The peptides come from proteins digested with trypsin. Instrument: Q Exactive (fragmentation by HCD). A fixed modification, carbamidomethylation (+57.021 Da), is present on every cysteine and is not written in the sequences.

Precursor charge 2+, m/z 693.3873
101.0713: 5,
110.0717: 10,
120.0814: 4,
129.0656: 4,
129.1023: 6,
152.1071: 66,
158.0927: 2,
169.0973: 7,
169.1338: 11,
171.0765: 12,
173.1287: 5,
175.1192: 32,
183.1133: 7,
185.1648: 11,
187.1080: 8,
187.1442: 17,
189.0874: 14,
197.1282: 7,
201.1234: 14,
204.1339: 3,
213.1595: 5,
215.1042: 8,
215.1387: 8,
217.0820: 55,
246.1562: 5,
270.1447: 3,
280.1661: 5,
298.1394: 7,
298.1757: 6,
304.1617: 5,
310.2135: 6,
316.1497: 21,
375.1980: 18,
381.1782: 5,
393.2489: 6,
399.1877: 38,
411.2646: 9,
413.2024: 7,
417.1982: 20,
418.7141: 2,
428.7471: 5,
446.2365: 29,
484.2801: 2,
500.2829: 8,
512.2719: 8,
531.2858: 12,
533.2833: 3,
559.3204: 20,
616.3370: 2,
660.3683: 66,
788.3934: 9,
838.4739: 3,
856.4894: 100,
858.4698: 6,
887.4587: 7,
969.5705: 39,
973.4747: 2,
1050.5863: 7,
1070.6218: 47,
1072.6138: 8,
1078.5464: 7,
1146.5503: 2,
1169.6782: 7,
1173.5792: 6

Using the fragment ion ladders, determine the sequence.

The neutral mass is 1384.760 Da for the 2+ precursor at m/z 693.3873.

y fragments, read from the C-terminus, starting with one water and one proton (19.018):
y1 175.1192: +156.1014 = R
y2 304.1617: +129.0425 = E
y3 375.1980: +71.0363 = A
y4 446.2365: +71.0385 = A
y5 559.3204: +113.0839 = L/I
y6 660.3683: +101.0479 = T
y(n) 856.4894: +196.1211 = a gap that fits P + V (order open)
y(n) 969.5705: +113.0811 = L/I
y(n) 1070.6218: +101.0513 = T
How far from the last y ion to MH+? 315.15 = a stretch that the mass alone does not identify

b series, N-terminal residue first, counted from a proton (1.007):
b2 217.0820: +216.0747 = a gap that fits D + T, or E + S (order open)
b3 316.1497: +99.0677 = V
b4 417.1982: +101.0485 = T

So far the sequence reads <gap 216.0747>VTL<gap 196.1211>TLAAER, with masses in place of the unread parts. L = Leu or Ile.

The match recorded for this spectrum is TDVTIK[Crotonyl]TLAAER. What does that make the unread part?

Gap 216.0747 -> TD (216.075)
Gap 196.1211 -> K[Crotonyl] (196.121)
Total: 1384.756 Da calculated, 1384.760 Da from the precursor.

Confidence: high, 99%
Marked peaks: y7 856.4894; y6 660.3683; b2 217.0820; y9 1070.6218; y8 969.5705; b4-H2O 399.1877; y1 175.1192; y4 446.2365; b3 316.1497; b4 417.1982; y5 559.3204; y3 375.1980; int. TI-CO 187.1442; int. VT 201.1234; a2 189.0874; int. DV 215.1042; int. TI 215.1387; b5-H2O 512.2719; int. DV-CO 187.1080; b3-H2O 298.1394; int. VT-H2O 183.1133; int. TI-H2O 197.1282; int. IK[Crotonyl] 310.2135; int. K[Crotonyl]T 298.1757; int. VT-CO 173.1287; y7^2 428.7471; y2 304.1617; int. K[Crotonyl]T-H2O 280.1661; y7-H2O 838.4739; y1-NH3 158.0927